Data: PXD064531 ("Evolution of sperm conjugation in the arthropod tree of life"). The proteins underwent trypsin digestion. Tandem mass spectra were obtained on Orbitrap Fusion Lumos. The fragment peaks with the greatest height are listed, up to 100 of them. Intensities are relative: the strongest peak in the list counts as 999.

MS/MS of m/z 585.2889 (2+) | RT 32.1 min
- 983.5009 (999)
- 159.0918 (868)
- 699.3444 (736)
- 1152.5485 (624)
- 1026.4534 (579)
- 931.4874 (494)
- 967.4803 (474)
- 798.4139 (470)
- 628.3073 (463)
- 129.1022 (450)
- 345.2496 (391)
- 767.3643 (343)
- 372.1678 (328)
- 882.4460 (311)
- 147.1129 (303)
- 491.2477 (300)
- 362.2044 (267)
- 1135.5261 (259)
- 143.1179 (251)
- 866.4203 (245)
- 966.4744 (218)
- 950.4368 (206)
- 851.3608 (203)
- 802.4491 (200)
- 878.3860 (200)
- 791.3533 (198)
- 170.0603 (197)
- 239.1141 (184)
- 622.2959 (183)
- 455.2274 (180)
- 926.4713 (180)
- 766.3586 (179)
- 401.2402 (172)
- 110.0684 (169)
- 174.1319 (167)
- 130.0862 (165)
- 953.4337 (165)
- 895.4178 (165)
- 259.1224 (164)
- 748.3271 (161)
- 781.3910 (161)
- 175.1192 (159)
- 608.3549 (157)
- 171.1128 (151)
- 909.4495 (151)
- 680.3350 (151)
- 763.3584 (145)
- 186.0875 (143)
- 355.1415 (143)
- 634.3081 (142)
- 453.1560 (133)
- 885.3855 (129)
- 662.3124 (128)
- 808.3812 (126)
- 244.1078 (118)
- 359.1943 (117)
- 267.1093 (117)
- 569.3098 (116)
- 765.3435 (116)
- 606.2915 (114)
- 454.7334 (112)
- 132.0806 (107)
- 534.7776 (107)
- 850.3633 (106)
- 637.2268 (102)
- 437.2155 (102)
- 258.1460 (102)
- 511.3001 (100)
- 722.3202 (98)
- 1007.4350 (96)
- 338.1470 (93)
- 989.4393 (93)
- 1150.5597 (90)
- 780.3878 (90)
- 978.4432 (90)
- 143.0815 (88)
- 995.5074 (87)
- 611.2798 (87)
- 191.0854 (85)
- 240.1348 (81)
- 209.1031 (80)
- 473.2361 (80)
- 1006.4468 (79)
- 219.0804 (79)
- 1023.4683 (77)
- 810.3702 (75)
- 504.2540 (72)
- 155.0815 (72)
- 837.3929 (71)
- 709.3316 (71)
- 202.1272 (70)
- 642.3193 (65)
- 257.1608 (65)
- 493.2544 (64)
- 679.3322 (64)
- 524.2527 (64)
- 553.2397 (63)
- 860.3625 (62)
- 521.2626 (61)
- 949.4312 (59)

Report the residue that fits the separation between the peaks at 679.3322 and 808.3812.
Spacing 129.0490 -> glutamate (E), residue mass 129.0426.

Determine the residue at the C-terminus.
Residue: lysine (K).

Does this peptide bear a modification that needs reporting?
No, there is none to report.

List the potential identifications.
WGQVAHESQK
Match probability: 0.99

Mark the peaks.
983.5009 = y9; 159.0918 = immonium W; 699.3444 = y6; 798.4139 = y7; 628.3073 = y5; 129.1022 = y1-H2O; 372.1678 = b3; 147.1129 = y1; 491.2477 = y4; 362.2044 = y3; 143.1179 = VA-CO internal; 966.4744 = y9-NH3; 878.3860 = b8-NH3; 791.3533 = b7-NH3; 239.1141 = HE-CO internal; 455.2274 = y8-NH3^2; 926.4713 = y8; 130.0862 = y1-NH3; 781.3910 = y7-NH3; 171.1128 = VA internal; 909.4495 = y8-NH3; 186.0875 = GQ internal; 355.1415 = b3-NH3; 662.3124 = b6-NH3; 808.3812 = b7; 244.1078 = b2; 267.1093 = HE internal; 454.7334 = y8-H2O^2; 437.2155 = VAHE internal; 258.1460 = y2-NH3; 338.1470 = AHE internal; 611.2798 = y5-NH3; 209.1031 = AH internal; 473.2361 = y4-H2O; 1006.4468 = b9-NH3; 1023.4683 = b9; 257.1608 = y2-H2O; 679.3322 = b6

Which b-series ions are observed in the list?
b2, b3, b6, b7 and b9.